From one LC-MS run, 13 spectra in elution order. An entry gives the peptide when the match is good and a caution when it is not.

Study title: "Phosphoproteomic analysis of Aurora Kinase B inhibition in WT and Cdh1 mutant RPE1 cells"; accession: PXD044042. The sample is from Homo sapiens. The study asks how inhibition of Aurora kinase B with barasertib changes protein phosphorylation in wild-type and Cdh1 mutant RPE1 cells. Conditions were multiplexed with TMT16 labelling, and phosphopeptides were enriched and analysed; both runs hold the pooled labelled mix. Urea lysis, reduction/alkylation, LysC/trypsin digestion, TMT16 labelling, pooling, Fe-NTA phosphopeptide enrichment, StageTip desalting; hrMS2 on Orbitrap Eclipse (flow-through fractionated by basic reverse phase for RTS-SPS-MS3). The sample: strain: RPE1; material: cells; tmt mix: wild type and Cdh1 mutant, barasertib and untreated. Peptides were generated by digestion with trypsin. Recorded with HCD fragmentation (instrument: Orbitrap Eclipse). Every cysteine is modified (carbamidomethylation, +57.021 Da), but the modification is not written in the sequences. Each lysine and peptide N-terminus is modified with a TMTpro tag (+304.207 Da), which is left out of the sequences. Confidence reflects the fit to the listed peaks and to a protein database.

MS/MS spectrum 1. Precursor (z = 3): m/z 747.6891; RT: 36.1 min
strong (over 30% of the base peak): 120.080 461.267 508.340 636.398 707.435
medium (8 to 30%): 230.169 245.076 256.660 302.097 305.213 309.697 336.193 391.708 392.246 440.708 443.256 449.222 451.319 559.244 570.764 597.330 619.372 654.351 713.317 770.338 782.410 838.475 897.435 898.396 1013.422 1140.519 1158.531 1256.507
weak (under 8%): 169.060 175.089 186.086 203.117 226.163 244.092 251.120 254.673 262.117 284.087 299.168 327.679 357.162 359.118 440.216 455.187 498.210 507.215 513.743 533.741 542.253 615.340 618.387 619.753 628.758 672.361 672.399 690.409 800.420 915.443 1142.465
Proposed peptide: SS(ph)PGGQDEGGFMAQGK [0.98]
Mods: phosphorylation on S2; Error: +1.1 ppm
Assignments: 120.08 [Imm-F] | 186.09 [internal GQ] | 226.16 [y1++] | 244.09 [internal QD] | 245.08 [internal DE] | 254.67 [y2++] | 262.12 [internal GGF] | 284.09 [internal DEG-H2O] | 302.10 [internal DEG] | 305.21 [cleaved tag] | 359.12 [internal DEGG] | 392.25 [b1] | 451.32 [y1] | 455.19 [internal PGGQD] | 461.27 [b2-H3PO4] | 508.34 [y2] | 559.24 [b2] | 615.34 [b4-H3PO4] | 618.39 [y3-H2O] | 619.37 [y3-NH3] | 636.40 [y3] | 672.36 [b5-H3PO4] | 690.41 [y4-NH3] | 707.44 [y4] | 713.32 [b4] | 770.34 [b5] | 800.42 [b6-H3PO4] | 838.48 [y5] | 898.40 [b6] | 915.44 [b7-H3PO4] | 1013.42 [b7] | 1142.47 [b8] | 1158.53 [b10-H3PO4] | 1256.51 [b10]

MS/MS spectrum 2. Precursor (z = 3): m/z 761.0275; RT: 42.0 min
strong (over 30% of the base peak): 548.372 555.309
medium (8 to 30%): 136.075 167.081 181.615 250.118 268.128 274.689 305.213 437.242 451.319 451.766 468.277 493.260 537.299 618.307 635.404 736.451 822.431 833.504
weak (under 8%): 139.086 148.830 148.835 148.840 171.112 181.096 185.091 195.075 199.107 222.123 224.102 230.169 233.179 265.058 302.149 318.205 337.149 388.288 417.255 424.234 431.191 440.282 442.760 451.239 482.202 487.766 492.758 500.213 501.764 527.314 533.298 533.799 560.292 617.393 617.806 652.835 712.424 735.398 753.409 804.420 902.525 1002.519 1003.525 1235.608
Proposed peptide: YSPTS(ph)PTYS(ph)PTSPK [0.90] / YSPTSPT(ph)YS(ph)PTSPK [0.05]
The doubt is over which residue is modified.
Mods: phosphorylation on S5 and phosphorylation on S9; Error: -0.3 ppm
Assignments, assuming the first: 136.08 [Imm-Y] | 167.08 [internal SP-H2O] | 171.11 [internal PT-CO] | 181.10 [internal PT-H2O] | 185.09 [internal SP] | 199.11 [internal PT] | 265.06 [internal S(ph)P] | 274.69 [y2++] | 305.21 [cleaved tag] | 318.21 [y3++] | 417.26 [y5++] | 440.28 [a1] | 451.32 [y1] | 451.77 [y6-H3PO4++] | 468.28 [b1] | 527.31 [a2] | 533.30 [y7-H3PO4++] | 537.30 [b2-H2O] | 548.37 [y2] | 555.31 [b2] | 617.39 [y3-H2O] | 635.40 [y3] | 735.40 [b4-H2O] | 736.45 [y4] | 753.41 [b4] | 822.43 [b5-H3PO4] | 833.50 [y5] | 902.53 [y6-H3PO4]

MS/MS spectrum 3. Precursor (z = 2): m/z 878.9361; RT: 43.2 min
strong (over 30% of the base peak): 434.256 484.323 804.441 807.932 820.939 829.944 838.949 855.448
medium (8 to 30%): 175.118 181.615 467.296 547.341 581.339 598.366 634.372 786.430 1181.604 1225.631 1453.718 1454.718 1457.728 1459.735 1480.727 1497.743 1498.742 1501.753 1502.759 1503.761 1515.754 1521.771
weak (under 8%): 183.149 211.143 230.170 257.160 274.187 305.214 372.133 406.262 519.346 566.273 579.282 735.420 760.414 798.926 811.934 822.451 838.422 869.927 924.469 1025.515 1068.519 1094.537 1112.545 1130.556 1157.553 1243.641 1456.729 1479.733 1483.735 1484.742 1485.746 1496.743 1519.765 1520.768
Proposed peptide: ELSTS(ph)PCNPIVR [0.99]
Mods: phosphorylation on S5; Error: +1.4 ppm
Assignments: 175.12 [y1] | 183.15 [internal PI-CO] | 211.14 [internal PI] | 257.16 [y2-NH3] | 274.19 [y2] | 305.21 [cleaved tag] | 372.13 [internal PCN] | 406.26 [a1] | 434.26 [b1] | 467.30 [y4-NH3] | 484.32 [y4] | 519.35 [a2] | 547.34 [b2] | 581.34 [y5-NH3] | 598.37 [y5] | 634.37 [b3] | 735.42 [b4] | 804.44 [b5-H3PO4] | 829.94 [prec-H3PO4++] | 838.42 [y7-NH3] | 855.45 [y7] | 869.93 [prec-H2O++] | 924.47 [y8-H3PO4] | 1025.52 [y9-H3PO4] | 1112.55 [y10-H3PO4] | 1225.63 [y11-H3PO4]

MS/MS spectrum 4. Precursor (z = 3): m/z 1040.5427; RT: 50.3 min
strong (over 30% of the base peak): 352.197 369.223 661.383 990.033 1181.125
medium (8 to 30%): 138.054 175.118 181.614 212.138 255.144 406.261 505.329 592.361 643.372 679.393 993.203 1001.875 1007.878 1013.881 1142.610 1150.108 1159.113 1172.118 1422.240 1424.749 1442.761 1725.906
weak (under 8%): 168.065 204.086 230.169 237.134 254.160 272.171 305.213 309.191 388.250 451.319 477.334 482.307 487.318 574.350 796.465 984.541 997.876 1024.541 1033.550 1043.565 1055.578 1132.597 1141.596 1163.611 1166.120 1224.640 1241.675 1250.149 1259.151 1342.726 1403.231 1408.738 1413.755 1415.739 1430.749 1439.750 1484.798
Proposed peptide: TVSS(ph)PPTSPRPGSAATVSASTSNIIPPR [0.75] / TVSSPPTS(ph)PRPGSAATVSASTSNIIPPR [0.20]
The doubt is over which residue is modified.
Assignments, assuming the first: 175.12 [y1] | 254.16 [y2-H2O] | 255.14 [y2-NH3] | 272.17 [y2] | 305.21 [cleaved tag] | 352.20 [y3-NH3] | 369.22 [y3] | 406.26 [b1] | 477.33 [a2] | 482.31 [y4] | 487.32 [b2-H2O] | 505.33 [b2] | 574.35 [b3-H2O] | 592.36 [b3] | 661.38 [b4-H3PO4] | 796.47 [y7] | 984.54 [y9] | 990.03 [y20++] | 1007.88 [prec-H3PO4+++] | 1024.54 [y21-H2O++] | 1033.55 [y21++] | 1043.57 [b8-H3PO4] | 1055.58 [y10] | 1132.60 [y23++] | 1142.61 [y11] | 1172.12 [y24-H2O++] | 1181.13 [y24++] | 1241.68 [y12] | 1259.15 [y26-H3PO4++] | 1342.73 [y13] | 1413.76 [y14] | 1484.80 [y15] | 1725.91 [y18]

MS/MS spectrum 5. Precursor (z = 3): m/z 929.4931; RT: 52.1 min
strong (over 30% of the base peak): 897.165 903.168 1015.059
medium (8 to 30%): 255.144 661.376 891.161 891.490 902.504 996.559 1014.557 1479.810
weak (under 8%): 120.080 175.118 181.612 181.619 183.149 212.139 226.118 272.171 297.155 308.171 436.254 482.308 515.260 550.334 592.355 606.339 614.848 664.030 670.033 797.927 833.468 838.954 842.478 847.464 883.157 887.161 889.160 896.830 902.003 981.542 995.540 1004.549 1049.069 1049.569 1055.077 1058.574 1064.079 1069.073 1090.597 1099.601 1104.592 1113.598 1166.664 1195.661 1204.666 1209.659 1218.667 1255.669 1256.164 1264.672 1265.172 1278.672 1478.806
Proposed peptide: MRS(ph)PQPARPGSAAVPGAAFAPIPR [0.90]
Mods: phosphorylation on S3; Error: +1.4 ppm
Assignments: 120.08 [Imm-F] | 175.12 [y1] | 255.14 [y2-NH3] | 272.17 [y2] | 436.25 [b1] | 482.31 [y4] | 592.36 [b2] | 661.38 [b3-H3PO4] | 842.48 [y8] | 896.83 [prec-H3PO4+++] | 902.00 [y19++] | 996.56 [y10] | 1014.56 [y21++] | 1049.07 [y22-H3PO4++] | 1166.66 [y12] | 1478.81 [y16] | 1479.81 [y16 13C]

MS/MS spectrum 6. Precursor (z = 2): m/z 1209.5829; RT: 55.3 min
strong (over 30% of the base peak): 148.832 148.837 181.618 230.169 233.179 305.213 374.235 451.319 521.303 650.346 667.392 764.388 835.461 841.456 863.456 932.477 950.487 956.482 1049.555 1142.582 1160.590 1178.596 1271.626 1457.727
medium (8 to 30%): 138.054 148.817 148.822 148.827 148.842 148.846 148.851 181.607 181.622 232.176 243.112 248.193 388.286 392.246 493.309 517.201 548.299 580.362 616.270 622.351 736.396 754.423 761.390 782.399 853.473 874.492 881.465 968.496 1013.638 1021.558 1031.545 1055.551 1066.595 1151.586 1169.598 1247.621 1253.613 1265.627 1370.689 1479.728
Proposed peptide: S(ph)FENVSVESVDSSSEK [0.99]
Mods: phosphorylation on S1; Error: +0.7 ppm
Assignments: 305.21 [cleaved tag] | 451.32 [y1] | 521.30 [b2-H3PO4] | 580.36 [y2] | 650.35 [b3-H3PO4] | 667.39 [y3] | 754.42 [y4] | 764.39 [b4-H3PO4] | 841.46 [y5] | 863.46 [b5-H3PO4] | 950.49 [b6-H3PO4] | 956.48 [y6] | 1049.56 [b7-H3PO4] | 1055.55 [y7] | 1142.58 [y8] | 1160.59 [prec-H3PO4++] | 1178.60 [b8-H3PO4] | 1253.61 [y9-H2O] | 1265.63 [b9-H3PO4] | 1271.63 [y9] | 1370.69 [y10] | 1457.73 [y11] | 1479.73 [b11-H3PO4]

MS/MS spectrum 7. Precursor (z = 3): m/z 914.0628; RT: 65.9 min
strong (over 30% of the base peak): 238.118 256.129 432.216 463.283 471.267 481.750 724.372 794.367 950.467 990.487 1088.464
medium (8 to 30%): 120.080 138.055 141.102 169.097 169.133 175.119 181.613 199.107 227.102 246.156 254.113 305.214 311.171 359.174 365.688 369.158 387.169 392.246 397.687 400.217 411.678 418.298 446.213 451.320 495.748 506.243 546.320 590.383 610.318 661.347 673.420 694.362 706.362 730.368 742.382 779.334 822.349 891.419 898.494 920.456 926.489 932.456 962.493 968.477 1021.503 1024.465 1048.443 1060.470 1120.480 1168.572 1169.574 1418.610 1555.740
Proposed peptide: SAM(ox)DS(ph)PVPASMFAPEPSS(ph)PGAAR [0.85] / SAM(ox)DS(ph)PVPASMFAPEPS(ph)SPGAAR [0.15]
The doubt is over which residue is modified.
Mods: oxidation on M3, phosphorylation on S5 and phosphorylation on S18; Error: +0.7 ppm
Assignments, assuming the first: 120.08 [Imm-F] | 141.10 [internal PA-CO] | 169.10 [internal PA] | 175.12 [y1] | 199.11 [internal PE-CO] | 227.10 [internal PE] | 238.12 [internal PAS-H2O] | 246.16 [y2] | 256.13 [internal PAS] | 305.21 [cleaved tag] | 387.17 [internal PASM] | 392.25 [b1] | 411.68 [y8++] | 463.28 [b2] | 471.27 [y5] | 546.32 [b3-CH4SO] | 610.32 [b3] | 661.35 [b4-CH4SO] | 724.37 [y8-H3PO4] | 794.37 [b5-H3PO4] | 822.35 [y8] | 891.42 [b6-H3PO4] | 950.47 [y10-H3PO4] | 990.49 [b7-H3PO4] | 1021.50 [y11-H3PO4] | 1024.47 [b7-CH4SO] | 1048.44 [y10] | 1060.47 [a7] | 1088.46 [b7] | 1168.57 [y12-H3PO4] | 1169.57 [y12-H3PO4 13C]

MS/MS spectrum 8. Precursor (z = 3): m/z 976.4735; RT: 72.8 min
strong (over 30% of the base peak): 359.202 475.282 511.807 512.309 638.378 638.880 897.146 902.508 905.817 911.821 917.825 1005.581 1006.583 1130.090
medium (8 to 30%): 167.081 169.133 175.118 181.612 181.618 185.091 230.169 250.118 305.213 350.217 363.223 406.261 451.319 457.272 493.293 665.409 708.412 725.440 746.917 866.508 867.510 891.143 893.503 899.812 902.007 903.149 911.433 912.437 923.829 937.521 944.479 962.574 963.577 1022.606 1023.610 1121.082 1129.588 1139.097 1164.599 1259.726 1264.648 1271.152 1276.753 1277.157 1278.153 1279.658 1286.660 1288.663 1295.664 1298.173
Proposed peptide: TS(ph)PCQS(ph)PTISEGPVPSLPIRPSR [0.85]
Mods: phosphorylation on S2 and phosphorylation on S6; Error: +0.0 ppm
Assignments: 175.12 [y1] | 305.21 [cleaved tag] | 359.20 [y3] | 363.22 [y6++] | 406.26 [b1] | 475.28 [b2-H3PO4] | 511.81 [y9++] | 512.31 [y9++ 13C] | 638.38 [y12++] | 638.88 [y12++ 13C] | 708.41 [y6-NH3] | 725.44 [y6] | 902.01 [y17++] | 1005.58 [y9-NH3] | 1006.58 [y9-NH3 13C] | 1022.61 [y9] | 1023.61 [y9 13C]

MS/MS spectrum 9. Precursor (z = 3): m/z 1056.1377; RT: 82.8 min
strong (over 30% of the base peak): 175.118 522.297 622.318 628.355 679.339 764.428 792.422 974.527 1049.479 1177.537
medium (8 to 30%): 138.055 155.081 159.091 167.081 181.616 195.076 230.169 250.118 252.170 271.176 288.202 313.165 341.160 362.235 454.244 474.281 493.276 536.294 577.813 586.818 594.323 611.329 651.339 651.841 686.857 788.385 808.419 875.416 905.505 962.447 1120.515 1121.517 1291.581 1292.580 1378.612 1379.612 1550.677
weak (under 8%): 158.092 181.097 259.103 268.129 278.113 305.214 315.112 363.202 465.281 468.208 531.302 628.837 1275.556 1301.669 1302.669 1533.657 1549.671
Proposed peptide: GMEGLIS(ph)PTEAM(ox)GNSNGASSSCPGWLR [0.99]
Mods: phosphorylation on S7 and oxidation on M12; Error: +0.7 ppm
Assignments: 155.08 [internal PG] | 158.09 [y1-NH3] | 159.09 [Imm-W] | 175.12 [y1] | 259.10 [internal GNS] | 271.18 [y2-NH3] | 288.20 [y2] | 305.21 [cleaved tag] | 315.11 [internal CPG] | 341.16 [internal PGW] | 362.24 [b1] | 454.24 [internal PGWL] | 465.28 [a2] | 474.28 [y3] | 493.28 [b2] | 531.30 [y4] | 594.32 [a3] | 611.33 [y5-NH3] | 622.32 [b3] | 628.36 [y5] | 651.34 [a4] | 679.34 [b4] | 764.43 [a5] | 788.39 [y6] | 792.42 [b5] | 875.42 [y7] | 905.51 [b6] | 962.45 [y8] | 974.53 [b7-H3PO4] | 1049.48 [y9] | 1120.52 [y10] | 1121.52 [y10 13C] | 1177.54 [y11] | 1291.58 [y12] | 1301.67 [b10-H3PO4] | 1302.67 [b10-H3PO4 13C] | 1378.61 [y13] | 1379.61 [y13 13C] | 1549.67 [y15]

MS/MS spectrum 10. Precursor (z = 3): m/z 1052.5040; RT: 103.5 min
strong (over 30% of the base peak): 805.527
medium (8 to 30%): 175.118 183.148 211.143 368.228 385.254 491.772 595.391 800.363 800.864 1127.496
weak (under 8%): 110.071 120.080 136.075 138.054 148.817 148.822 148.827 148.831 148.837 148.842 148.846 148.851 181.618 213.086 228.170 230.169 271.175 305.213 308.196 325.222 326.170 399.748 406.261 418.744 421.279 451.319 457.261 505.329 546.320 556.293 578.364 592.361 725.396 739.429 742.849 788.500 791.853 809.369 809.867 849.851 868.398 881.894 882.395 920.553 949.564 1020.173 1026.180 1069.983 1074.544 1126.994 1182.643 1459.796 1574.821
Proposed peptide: TVHRDS(ph)EEEDDYLFDDPLPIPLR [0.99]
Mods: phosphorylation on S6; Error: +2.6 ppm
Assignments: 110.07 [Imm-H] | 120.08 [Imm-F] | 136.08 [Imm-Y] | 175.12 [y1] | 183.15 [internal PL-CO] | 211.14 [internal PL] | 213.09 [internal DP] | 271.18 [y2-NH3] | 305.21 [cleaved tag] | 308.20 [internal PLP] | 326.17 [internal DPL] | 368.23 [y3-NH3] | 385.25 [y3] | 399.75 [b4++] | 406.26 [b1] | 421.28 [internal PLPI] | 457.26 [b5++] | 491.77 [b6-H3PO4++] | 505.33 [b2] | 556.29 [b7-H3PO4++] | 578.36 [y5-NH3] | 595.39 [y5] | 742.85 [b10-H3PO4++] | 788.50 [y7-NH3] | 800.36 [b11-H3PO4++] | 800.86 [b11-H3PO4++ 13C] | 805.53 [y7] | 881.89 [b12-H3PO4++] | 882.40 [b12-H3PO4++ 13C] | 920.55 [y8] | 1126.99 [b16-H3PO4++] | 1182.64 [y10]

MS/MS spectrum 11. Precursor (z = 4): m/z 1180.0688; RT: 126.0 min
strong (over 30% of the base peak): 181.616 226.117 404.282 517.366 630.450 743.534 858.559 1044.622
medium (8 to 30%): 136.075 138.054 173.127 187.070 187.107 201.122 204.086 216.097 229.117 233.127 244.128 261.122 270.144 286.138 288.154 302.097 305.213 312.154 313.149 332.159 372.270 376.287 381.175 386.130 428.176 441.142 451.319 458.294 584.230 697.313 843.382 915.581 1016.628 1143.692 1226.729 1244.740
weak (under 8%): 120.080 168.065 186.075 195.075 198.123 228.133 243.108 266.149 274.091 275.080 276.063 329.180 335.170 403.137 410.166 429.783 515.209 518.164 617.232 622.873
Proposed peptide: VLLLDGEVTPYANTNNNAVDCNQVQLPQSDSSLQSLETS(ph)V [0.75] / VLLLDGEVTPYANTNNNAVDCNQVQLPQSDSSLQSLET(ph)SV [0.10]
The doubt is over which residue is modified.
Assignments, assuming the first: 136.08 [Imm-Y] | 173.13 [internal VT-CO] | 187.07 [internal GE] | 187.11 [y2-H3PO4] | 198.12 [internal PQ-CO] | 201.12 [internal VT] | 216.10 [internal NT] | 226.12 [internal PQ] | 228.13 [internal QV] | 229.12 [internal LD] | 233.13 [internal PY-CO] | 243.11 [internal NQ] | 261.12 [internal PY] | 275.08 [internal CN] | 276.06 [internal DC] | 286.14 [internal LDG] | 288.15 [y3-H3PO4] | 302.10 [internal DGE] | 305.21 [cleaved tag] | 313.15 [internal PQS] | 329.18 [internal SLQ] | 332.16 [internal PYA] | 376.29 [a1] | 386.13 [y3] | 403.14 [internal CNQ] | 404.28 [b1] | 428.18 [internal PQSD] | 515.21 [internal PQSDS] | 517.37 [b2] | 518.16 [internal DCNQ] | 630.45 [b3] | 743.53 [b4] | 858.56 [b5] | 915.58 [b6] | 1016.63 [a7] | 1044.62 [b7] | 1143.69 [b8] | 1226.73 [b9-H2O] | 1244.74 [b9]

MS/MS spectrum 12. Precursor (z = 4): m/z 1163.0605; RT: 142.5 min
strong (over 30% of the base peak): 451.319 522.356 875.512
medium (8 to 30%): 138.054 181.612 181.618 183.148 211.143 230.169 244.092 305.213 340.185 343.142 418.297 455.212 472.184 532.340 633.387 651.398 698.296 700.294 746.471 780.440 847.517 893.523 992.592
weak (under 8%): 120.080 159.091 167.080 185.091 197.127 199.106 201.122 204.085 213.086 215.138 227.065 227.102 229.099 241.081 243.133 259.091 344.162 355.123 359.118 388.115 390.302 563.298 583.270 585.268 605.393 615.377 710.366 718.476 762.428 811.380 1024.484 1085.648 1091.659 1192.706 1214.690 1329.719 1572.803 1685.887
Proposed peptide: LNTLEPLEDQDLPMNELDES(ph)EEEEM(ox)ITVVLEEAK [0.50] / LNTLEPLEDQDLPM(ox)NELDES(ph)EEEEMITVVLEEAK [0.45]
The doubt is over which residue is modified.
Assignments, assuming the first: 183.15 [internal PL-CO] | 197.13 [internal TL-H2O] | 199.11 [internal EP-CO] | 201.12 [internal TV] | 211.14 [internal PL] | 215.14 [internal TL] | 227.10 [internal EP] | 229.10 [internal PM] | 241.08 [internal EE-H2O] | 243.13 [internal LE] | 244.09 [internal DQ] | 259.09 [internal EE] | 305.21 [cleaved tag] | 340.19 [internal LEP] | 343.14 [internal PMN] | 359.12 [internal DQD] | 390.30 [a1] | 418.30 [b1] | 451.32 [y1] | 455.21 [internal PLED] | 472.18 [internal PMNE] | 522.36 [y2] | 532.34 [b2] | 583.27 [internal PLEDQ] | 585.27 [internal PMNEL] | 605.39 [a3] | 615.38 [b3-H2O] | 633.39 [b3] | 651.40 [y3] | 698.30 [internal PLEDQD] | 700.29 [internal PMNELD] | 718.48 [a4] | 746.47 [b4] | 762.43 [y4-H2O] | 780.44 [y4] | 847.52 [a5] | 875.51 [b5] | 893.52 [y5] | 992.59 [y6] | 1085.65 [b7] | 1091.66 [y7] | 1192.71 [y8] | 1214.69 [b8] | 1329.72 [b9] | 1572.80 [b11] | 1685.89 [b12]

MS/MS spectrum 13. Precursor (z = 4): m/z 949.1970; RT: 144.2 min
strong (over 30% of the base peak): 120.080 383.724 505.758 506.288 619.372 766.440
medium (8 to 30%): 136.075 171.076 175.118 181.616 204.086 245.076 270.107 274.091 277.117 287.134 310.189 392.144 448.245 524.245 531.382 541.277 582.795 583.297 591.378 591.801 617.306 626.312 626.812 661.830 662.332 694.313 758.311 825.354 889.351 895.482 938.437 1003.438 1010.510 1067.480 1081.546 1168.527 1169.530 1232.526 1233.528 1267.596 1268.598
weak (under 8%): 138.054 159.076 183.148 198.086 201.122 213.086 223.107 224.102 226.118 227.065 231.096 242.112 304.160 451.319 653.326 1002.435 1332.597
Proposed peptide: SNLFEDATSALVTGQSYENMVTEIMSM(ox)GYER [0.90]
Mods: oxidation on M27; Error: +2.5 ppm
Assignments: 120.08 [Imm-F] | 136.08 [Imm-Y] | 175.12 [y1] | 287.13 [y2-NH3] | 304.16 [y2] | 392.14 [internal FED] | 506.29 [b2] | 524.25 [y4] | 591.38 [a3] | 619.37 [b3] | 694.31 [y6-CH4SO] | 758.31 [y6] | 766.44 [b4] | 825.35 [y7-CH4SO] | 889.35 [y7] | 895.48 [b5] | 938.44 [y8-CH4SO] | 1002.44 [y8] | 1003.44 [y8 13C] | 1010.51 [b6] | 1067.48 [y9-CH4SO] | 1081.55 [b7] | 1168.53 [y10-CH4SO] | 1169.53 [y10-CH4SO 13C] | 1232.53 [y10] | 1233.53 [y10 13C] | 1267.60 [y11-CH4SO] | 1268.60 [y11-CH4SO 13C]